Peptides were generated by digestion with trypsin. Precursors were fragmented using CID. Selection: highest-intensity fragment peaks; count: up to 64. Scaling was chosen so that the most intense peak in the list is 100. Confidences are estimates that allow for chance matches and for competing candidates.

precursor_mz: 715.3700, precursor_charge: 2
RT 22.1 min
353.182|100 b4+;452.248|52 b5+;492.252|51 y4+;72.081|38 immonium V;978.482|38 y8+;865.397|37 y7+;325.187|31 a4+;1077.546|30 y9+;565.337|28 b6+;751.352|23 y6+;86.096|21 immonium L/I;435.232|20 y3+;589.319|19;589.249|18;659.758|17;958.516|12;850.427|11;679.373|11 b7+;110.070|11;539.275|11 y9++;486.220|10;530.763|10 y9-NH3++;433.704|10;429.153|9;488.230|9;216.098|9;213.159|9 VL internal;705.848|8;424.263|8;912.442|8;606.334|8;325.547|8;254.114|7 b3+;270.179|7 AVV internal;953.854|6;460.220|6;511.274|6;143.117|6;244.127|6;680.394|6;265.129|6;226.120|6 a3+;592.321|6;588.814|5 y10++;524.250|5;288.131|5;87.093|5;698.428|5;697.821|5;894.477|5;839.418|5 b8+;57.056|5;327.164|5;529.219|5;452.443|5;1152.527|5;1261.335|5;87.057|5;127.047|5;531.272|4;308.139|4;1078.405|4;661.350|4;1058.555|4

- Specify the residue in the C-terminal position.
  Arginine (R)

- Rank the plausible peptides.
  (-17.03)-QAAVVLNC(+57.02)VGPYR, probability 0.90

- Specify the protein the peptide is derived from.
  Saccharopine dehydrogenase-like oxidoreductase (SCCPDH, F6VHF2), residues 226 to 238.